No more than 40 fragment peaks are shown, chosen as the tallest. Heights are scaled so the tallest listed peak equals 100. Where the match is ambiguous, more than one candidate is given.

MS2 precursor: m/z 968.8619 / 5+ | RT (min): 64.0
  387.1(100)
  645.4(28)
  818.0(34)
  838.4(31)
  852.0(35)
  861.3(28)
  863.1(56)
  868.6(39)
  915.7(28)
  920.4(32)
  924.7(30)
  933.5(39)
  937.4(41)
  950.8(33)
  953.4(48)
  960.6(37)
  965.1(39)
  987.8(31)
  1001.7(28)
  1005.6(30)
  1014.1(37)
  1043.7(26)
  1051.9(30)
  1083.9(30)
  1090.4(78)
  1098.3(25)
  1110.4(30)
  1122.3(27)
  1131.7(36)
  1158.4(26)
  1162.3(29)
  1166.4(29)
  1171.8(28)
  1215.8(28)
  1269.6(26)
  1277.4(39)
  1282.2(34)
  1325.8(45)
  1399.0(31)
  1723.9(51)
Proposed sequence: LLHYKVNPEFSMNPMDQFSMTLDQHLPTQEHMQNLPFEPR, fairly high, 90%
PTMs: none
Molecular formula: C215H323N57O63S4
Calculated monoisotopic mass: 4839.2706 Da
Precursor mass error: +0.5 ppm
Share of listed intensity explained: 25%
Cleavages seen: 9 of 39
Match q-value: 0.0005
Source protein: Adhesion G protein-coupled receptor B3 (ADGRB3, A0ABM5GF01)
Organism: Pogona vitticeps
Order not fixed by the main ion series: L1-N7, P8-S11, M12-M15, D16-Q17, F18-M20, T21-Q24, H25-L26, P27-H31, M32-L35, P36-R40
Matched peaks: 645.4 y(5) | 868.6 b(7) | 987.8 y(16)^2 | 1014.1 y(25)^3 | 1051.9 y(17)^2 or y(26)-18^3 | 1122.3 y(28)-18^3 or y(28)-17^3 | 1131.7 y(9) | 1171.8 y(29)^3 | 1215.8 y(20)^2 | 1399.0 y(23)^2 | 1723.9 y(14)

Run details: This one is from Pogona vitticeps. The peptides result from digestion with trypsin. Spectrometer: Orbitrap Fusion Lumos. Fragment masses are of low resolution, good to about 0.5 m/z.